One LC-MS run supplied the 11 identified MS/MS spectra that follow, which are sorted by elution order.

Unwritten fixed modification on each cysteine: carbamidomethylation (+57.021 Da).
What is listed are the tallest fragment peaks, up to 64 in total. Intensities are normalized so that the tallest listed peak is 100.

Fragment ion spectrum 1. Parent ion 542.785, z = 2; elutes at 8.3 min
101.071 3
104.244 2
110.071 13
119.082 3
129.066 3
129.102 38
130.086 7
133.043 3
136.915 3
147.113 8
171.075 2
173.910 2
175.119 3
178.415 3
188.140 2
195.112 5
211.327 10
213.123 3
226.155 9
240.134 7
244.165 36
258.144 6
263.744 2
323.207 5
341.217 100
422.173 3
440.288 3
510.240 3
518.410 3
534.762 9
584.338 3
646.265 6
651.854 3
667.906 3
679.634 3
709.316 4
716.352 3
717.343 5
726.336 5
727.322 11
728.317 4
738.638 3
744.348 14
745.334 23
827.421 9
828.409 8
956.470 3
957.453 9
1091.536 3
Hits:
1) KEENGSVPPK	very strong, 99%
Elemental formula: C46H77N13O17 | Theoretical neutral mass: 1083.5560 Da | Order not fixed by the main ion series: E3-N4, G5-S6
Labelled peaks:
147.113  y1
244.165  y2
341.217  y3
440.288  y4
584.338  y6
827.421  y8
956.470  y9
258.144  b2
744.348  b7
129.102  y1-H2O
130.086  y1-NH3
226.155  y2-H2O
323.207  y3-H2O
240.134  b2-H2O
726.336  b7-H2O
727.322  b7-NH3
716.352  a7
195.112  int. PP

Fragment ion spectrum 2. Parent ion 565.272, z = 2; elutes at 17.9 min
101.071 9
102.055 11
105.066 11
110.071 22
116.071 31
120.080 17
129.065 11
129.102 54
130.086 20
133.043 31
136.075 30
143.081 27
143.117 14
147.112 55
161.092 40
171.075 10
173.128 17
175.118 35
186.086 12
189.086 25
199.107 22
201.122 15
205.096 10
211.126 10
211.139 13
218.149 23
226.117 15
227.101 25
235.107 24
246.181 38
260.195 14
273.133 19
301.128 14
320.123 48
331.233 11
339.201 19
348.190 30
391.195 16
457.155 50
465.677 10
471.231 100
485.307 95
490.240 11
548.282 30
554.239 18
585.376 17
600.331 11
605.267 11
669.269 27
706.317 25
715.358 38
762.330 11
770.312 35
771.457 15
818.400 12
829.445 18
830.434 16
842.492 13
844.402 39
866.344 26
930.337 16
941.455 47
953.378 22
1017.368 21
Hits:
1) STPEDDPQLK	very strong, 99%
Elemental formula: C47H76N12O20 | Theoretical neutral mass: 1128.5299 Da | Order not fixed by the main ion series: S1-T2, P7-Q8
Labelled peaks:
147.112  y1
260.195  y2
485.307  y4
600.331  y5
715.358  y6
844.402  y7
941.455  y8
471.231  y8^2
189.086  b2
129.102  y1-H2O
130.086  y1-NH3
171.075  b2-H2O
161.092  a2
339.201  int. PQL
457.155  int. PEDD
101.071  immonium Q
102.055  immonium E

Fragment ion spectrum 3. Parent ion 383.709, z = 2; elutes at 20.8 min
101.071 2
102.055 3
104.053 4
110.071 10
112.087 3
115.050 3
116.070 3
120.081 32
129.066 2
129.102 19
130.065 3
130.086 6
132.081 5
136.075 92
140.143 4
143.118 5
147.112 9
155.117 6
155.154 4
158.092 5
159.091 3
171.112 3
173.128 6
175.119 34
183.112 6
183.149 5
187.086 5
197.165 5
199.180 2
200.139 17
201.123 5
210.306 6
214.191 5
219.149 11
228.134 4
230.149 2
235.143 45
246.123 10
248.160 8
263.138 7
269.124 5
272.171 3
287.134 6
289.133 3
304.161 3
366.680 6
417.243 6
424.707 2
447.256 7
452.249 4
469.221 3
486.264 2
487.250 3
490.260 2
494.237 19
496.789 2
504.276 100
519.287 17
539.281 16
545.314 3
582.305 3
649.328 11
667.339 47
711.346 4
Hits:
1) NLSGFTK	strong, 90%
Elemental formula: C34H55N9O11 | Theoretical neutral mass: 765.4021 Da | Order not fixed by the main ion series: N1-L2, G4-F5
Labelled peaks:
147.112  y1
248.160  y2
452.249  y4
539.281  y5
228.134  b2
129.102  y1-H2O
130.086  y1-NH3
230.149  y2-H2O
200.139  a2
120.081  immonium F

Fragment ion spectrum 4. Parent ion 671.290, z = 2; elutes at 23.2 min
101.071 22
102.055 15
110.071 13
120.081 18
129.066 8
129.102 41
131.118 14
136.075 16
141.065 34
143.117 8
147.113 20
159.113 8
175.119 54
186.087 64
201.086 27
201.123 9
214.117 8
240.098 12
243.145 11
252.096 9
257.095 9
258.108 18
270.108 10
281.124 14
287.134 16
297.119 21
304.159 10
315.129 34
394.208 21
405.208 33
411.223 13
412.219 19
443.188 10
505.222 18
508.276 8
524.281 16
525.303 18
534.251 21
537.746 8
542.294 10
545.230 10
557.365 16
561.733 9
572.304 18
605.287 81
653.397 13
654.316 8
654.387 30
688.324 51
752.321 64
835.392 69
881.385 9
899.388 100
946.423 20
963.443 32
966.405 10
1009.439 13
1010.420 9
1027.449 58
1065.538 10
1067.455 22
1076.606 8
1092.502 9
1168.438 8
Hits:
1) GGAEQFM[Oxidation]AETER	very strong, 99%
Elemental formula: C54H84N16O22S | Theoretical neutral mass: 1340.5667 Da | Order not fixed by the main ion series: G1-A3
Labelled peaks:
175.119  y1
304.159  y2
405.208  y3
534.251  y4
605.287  y5
752.321  y6
899.388  y7
1027.449  y8
186.087  b3
315.129  b4
443.188  b5
287.134  y2-NH3
688.324  y6-CH4SO
835.392  y7-CH4SO
881.385  y7-H2O
1009.439  y8-H2O
1010.420  y8-NH3
505.222  y8-H2O^2
297.119  b4-H2O
129.066  int. GA
201.086  int. AE
240.098  int. EQ-H2O
258.108  int. EQ
101.071  immonium Q
102.055  immonium E
120.081  immonium F

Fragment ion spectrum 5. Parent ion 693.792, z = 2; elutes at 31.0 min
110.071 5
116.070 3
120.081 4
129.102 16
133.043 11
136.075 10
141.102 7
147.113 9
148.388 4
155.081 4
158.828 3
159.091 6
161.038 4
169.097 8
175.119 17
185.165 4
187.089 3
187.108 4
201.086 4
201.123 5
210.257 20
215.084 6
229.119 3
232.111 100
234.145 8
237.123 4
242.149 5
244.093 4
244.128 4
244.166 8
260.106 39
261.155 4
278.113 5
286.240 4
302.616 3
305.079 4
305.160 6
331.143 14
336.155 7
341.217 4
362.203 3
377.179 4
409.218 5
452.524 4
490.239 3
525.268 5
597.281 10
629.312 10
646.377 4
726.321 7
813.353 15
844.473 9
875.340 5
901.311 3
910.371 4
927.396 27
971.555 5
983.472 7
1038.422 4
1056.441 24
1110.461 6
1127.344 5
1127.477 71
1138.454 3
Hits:
1) CVAENSEGMSFR	very strong, 99%
Elemental formula: C55H87N17O21S2 | Theoretical neutral mass: 1385.5704 Da | Order not fixed by the main ion series: C1-V2, G8-M9, S10-F11
Labelled peaks:
175.119  y1
409.218  y3
597.281  y5
726.321  y6
813.353  y7
927.396  y8
1056.441  y9
1127.477  y10
260.106  b2
331.143  b3
305.160  y2-NH3
910.371  y8-NH3
1038.422  y9-H2O
133.043  a1
232.111  a2
201.086  int. AE
244.093  int. EN
120.081  immonium F

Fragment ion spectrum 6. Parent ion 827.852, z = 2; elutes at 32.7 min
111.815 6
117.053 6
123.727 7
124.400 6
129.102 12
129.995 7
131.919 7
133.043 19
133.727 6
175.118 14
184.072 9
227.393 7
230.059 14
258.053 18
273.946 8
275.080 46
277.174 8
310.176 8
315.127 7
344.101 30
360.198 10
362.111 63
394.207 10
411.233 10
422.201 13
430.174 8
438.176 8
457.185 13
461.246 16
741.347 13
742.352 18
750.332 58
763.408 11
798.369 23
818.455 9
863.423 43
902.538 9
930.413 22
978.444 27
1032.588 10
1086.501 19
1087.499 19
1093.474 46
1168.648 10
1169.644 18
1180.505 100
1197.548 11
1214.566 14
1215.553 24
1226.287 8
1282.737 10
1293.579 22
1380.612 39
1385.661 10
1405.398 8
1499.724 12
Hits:
1) CNSLSDDISSDTNAR	very strong, 99%
Elemental formula: C62H103N21O30S | Theoretical neutral mass: 1653.6900 Da | Order not fixed by the main ion series: C1-N2, S9-D11, N13-A14
Labelled peaks:
175.118  y1
360.198  y3
461.246  y4
750.332  y7
863.423  y8
978.444  y9
1093.474  y10
1180.505  y11
1293.579  y12
1380.612  y13
275.080  b2
362.111  b3
258.053  b2-NH3
344.101  b3-H2O
457.185  b4-H2O
133.043  a1

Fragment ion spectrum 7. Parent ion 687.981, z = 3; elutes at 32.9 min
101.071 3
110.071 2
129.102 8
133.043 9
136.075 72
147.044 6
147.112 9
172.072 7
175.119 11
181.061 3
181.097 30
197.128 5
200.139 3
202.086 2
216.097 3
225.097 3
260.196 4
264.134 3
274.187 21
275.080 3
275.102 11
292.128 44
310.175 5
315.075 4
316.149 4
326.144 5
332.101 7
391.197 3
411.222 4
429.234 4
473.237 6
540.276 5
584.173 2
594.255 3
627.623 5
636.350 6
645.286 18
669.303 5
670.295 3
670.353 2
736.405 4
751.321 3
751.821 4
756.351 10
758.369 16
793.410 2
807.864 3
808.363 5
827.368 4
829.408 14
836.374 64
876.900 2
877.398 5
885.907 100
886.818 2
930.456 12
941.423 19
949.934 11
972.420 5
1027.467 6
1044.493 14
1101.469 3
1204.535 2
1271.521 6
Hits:
1) YQVGLERDESESETTYR	very strong, 99%
Elemental formula: C86H132N24O35 | Theoretical neutral mass: 2060.9287 Da | Order not fixed by the main ion series: E6-D8, S10-E11, S12-E13, T14-Y16
Labelled peaks:
175.119  y1
540.276  y4
756.351  y6
972.420  y8
1101.469  y9
751.321  y12^2
807.864  y13^2
836.374  y14^2
885.907  y15^2
949.934  y16^2
292.128  b2
391.197  b3
827.368  y14-H2O^2
876.900  y15-H2O^2
877.398  y15-NH3^2
941.423  y16-NH3^2
275.102  b2-NH3
645.286  b11-NH3^2
264.134  a2
101.071  immonium Q
136.075  immonium Y
751.821  y12^2 iso1
808.363  y13^2 iso1

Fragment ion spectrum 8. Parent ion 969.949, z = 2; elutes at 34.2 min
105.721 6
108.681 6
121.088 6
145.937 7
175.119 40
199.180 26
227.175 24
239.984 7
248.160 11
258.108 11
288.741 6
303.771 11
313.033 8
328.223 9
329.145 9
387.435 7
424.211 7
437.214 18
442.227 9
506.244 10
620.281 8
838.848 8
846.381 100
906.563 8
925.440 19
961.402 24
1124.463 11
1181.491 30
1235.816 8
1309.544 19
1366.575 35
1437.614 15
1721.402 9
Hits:
1) LLTSSAGGAGYDPENEETK	very strong, 99%
Elemental formula: C81H127N21O34 | Theoretical neutral mass: 1937.8854 Da | Order not fixed by the main ion series: G8-A9, P13-E14, T18-K19
Labelled peaks:
248.160  y2
506.244  y4
620.281  y5
846.381  y7
961.402  y8
1124.463  y9
1181.491  y10
1309.544  y12
1366.575  y13
1437.614  y14
227.175  b2
328.223  b3
199.180  a2

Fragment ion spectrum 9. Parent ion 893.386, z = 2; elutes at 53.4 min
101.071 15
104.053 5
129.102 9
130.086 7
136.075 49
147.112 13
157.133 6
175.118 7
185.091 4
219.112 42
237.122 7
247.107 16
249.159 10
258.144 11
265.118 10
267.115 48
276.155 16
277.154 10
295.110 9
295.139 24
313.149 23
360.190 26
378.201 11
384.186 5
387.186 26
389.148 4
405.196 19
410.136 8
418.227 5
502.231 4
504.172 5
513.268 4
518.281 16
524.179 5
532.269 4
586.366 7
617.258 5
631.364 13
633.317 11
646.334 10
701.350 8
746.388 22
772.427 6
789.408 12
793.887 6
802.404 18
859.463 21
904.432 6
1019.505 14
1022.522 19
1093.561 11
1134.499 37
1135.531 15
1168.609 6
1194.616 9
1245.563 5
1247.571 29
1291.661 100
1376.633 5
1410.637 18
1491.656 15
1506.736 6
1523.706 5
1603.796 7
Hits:
1) YMDNQDCIDLIEEK	very strong, 99%
Elemental formula: C74H116N18O29S2 | Theoretical neutral mass: 1784.7597 Da | Order not fixed by the main ion series: Y1-M2, Q5-D6, C7-I8
Labelled peaks:
147.112  y1
276.155  y2
405.196  y3
518.281  y4
631.364  y5
746.388  y6
1019.505  y8
1376.633  y11
1491.656  y12
295.110  b2
410.136  b3
524.179  b4
129.102  y1-H2O
130.086  y1-NH3
258.144  y2-H2O
387.186  y3-H2O
1245.563  y10-NH3
267.115  a2
389.148  int. DCI
502.231  int. CIDL
504.172  int. DCID
101.071  immonium Q
104.053  immonium M
136.075  immonium Y

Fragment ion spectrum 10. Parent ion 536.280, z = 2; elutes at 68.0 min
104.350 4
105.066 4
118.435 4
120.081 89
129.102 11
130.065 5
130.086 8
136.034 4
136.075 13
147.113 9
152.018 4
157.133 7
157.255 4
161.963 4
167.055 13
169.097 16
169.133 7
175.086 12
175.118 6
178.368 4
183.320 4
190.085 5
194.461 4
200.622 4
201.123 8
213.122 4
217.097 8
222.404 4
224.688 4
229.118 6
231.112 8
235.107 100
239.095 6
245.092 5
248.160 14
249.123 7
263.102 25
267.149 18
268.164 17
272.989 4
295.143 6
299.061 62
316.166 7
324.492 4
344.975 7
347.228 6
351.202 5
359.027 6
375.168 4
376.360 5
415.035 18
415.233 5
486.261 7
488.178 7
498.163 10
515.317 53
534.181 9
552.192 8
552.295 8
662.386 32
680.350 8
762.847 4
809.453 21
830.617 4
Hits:
1) DFFFPAVTK	very strong, 99%
Elemental formula: C54H74N10O13 | Theoretical neutral mass: 1070.5437 Da | Order not fixed by the main ion series: D1-F2, P5-A6
Labelled peaks:
147.113  y1
248.160  y2
347.228  y3
515.317  y5
662.386  y6
809.453  y7
263.102  b2
129.102  y1-H2O
130.086  y1-NH3
201.123  y4-NH3^2
245.092  b2-H2O
235.107  a2
169.097  int. PA
267.149  int. FF-CO
268.164  int. PAV
295.143  int. FF
316.166  int. FPA
415.233  int. FPAV
120.081  immonium F

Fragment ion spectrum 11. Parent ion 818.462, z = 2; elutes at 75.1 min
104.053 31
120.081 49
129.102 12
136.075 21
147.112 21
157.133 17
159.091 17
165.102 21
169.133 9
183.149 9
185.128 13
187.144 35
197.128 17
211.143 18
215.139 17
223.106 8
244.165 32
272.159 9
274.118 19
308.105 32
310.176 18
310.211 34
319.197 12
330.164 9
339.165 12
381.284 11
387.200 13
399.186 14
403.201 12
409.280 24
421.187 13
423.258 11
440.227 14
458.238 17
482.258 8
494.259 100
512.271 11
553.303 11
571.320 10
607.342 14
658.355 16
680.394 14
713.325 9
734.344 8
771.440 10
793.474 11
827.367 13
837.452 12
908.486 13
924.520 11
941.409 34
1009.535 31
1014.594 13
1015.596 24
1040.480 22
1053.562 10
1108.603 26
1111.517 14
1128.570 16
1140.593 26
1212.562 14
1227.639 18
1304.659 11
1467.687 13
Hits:
1) VPLVVYFSPAATFPK	strong, 90%
Elemental formula: C82H122N16O19 | Theoretical neutral mass: 1634.9072 Da | Order not fixed by the main ion series: V1-P2, Y6-F13
Labelled peaks:
147.112  y1
244.165  y2
1128.570  y10
1227.639  y11
197.128  b2
310.211  b3
409.280  b4
129.102  y1-H2O
169.133  a2
381.284  a4
120.081  immonium F
136.075  immonium Y

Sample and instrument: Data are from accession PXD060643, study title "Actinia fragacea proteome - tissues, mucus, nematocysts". Sample species: Actinia fragacea. Experimental condition: material: nematocysts; extract: SDT buffer protein extract, trypsin digest. The protein sample was treated with trypsin for digestion. Instrument: Q Exactive HF.